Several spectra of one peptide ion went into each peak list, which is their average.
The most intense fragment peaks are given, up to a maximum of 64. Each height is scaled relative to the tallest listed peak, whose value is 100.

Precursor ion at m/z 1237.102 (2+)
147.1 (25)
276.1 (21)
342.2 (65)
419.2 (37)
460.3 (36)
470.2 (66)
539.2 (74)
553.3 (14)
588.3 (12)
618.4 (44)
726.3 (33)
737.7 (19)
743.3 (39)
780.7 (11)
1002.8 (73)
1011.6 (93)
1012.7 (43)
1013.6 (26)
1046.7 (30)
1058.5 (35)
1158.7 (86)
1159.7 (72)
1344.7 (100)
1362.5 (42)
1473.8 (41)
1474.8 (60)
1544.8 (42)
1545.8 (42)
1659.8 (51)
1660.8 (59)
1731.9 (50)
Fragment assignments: {"147.1": "y1 +K", "276.1": "y2 +E", "460.3": "y4 +LA", "1011.6": "y9", "1158.7": "y10 +F", "1344.7": "y11 +W", "1473.8": "y12 +E", "737.7": "y12^2", "1544.8": "y13 +A", "1659.8": "y14 +D", "1002.8": "y17^2 +SWA", "342.2": "b3 +Q[Gln->pyro-Glu]VM", "470.2": "b4 +Q", "743.3": "b6 +SW", "539.2": "b5-18", "726.3": "b6-17", "1012.7": "y9 isotope", "1159.7": "y10 isotope", "1545.8": "y13 isotope", "1660.8": "y14 isotope"}
Peptide call: Q[Gln->pyro-Glu]VMQSWADAEWFLNRPALAEK (0.99)
Chemical formula: C113H165N29O32S
Explained intensity: 75%
Source protein: Aconitate hydratase B (acnB, P36683)
Residues the ladder does not order: Q1-M3, S5-W6, L13-A17, L18-A19

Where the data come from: Species of origin: Escherichia coli. Ions fragmented via HCD. MS2 resolution: low (0.5 m/z tolerance).